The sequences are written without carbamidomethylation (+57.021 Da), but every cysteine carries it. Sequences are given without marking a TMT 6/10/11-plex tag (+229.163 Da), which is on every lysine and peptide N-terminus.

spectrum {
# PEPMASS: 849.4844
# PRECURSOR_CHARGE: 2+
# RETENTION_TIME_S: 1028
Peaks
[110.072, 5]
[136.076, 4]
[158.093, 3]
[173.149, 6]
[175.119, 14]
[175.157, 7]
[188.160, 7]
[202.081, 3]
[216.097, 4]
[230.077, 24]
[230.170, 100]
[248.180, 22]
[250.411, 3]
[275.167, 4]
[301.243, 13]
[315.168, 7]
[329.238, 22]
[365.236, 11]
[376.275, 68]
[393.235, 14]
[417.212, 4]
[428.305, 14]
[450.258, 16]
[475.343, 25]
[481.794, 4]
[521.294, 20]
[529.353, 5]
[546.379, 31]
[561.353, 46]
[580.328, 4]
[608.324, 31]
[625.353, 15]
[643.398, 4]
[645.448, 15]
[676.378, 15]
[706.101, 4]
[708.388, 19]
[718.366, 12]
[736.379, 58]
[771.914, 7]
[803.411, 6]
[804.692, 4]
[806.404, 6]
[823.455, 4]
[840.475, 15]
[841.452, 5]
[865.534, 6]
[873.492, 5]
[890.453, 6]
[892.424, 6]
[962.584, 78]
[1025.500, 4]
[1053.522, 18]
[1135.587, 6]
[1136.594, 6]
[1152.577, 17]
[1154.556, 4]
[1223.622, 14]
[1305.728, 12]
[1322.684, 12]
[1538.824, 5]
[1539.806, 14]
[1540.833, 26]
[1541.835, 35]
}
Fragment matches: 136.076 = imm(Y) | 216.097 = int SQ | 230.170 = intact tag | 365.236 = a1 | 376.275 = y1 | 393.235 = b1 | 417.212 = int PGYV | 450.258 = b2 | 475.343 = y2 | 481.794 = y7^2 | 521.294 = b3 | 529.353 = y3-NH3 | 546.379 = y3 | 580.328 = y9-H2O^2 | 608.324 = b4 | 645.448 = y4 | 708.388 = a5 | 718.366 = b5-H2O | 736.379 = b5 | 840.475 = p-H2O^2 | 865.534 = y6 | 890.453 = b7 | 962.584 = y7 | 1053.522 = b8 | 1152.577 = b9 | 1223.622 = b10 | 1305.728 = y11 | 1322.684 = b11
Match: YGASQPGYVAVK
P(correct): 99%
Other contenders: none close
Elemental formula: C73[13C]8H126N16[15N]2O21; Monoisotopic mass: 1696.9554 Da; Precursor mass error: -0.7 ppm; Cleavages seen: 11 of 11; Observed mass: 1696.954 Da; Order not fixed by the main ion series: none

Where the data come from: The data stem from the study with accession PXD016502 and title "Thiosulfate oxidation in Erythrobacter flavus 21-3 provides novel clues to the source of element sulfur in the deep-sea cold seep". Sample organism: Qipengyuania flava. Recorded for this sample: strain: 21-3; genome: CP032228; material: cells; genotype: wild type; medium: 2216E marine broth in artificial seawater. Peptides were generated by digestion with trypsin. Precursors were fragmented using HCD; instrument: Q Exactive Plus.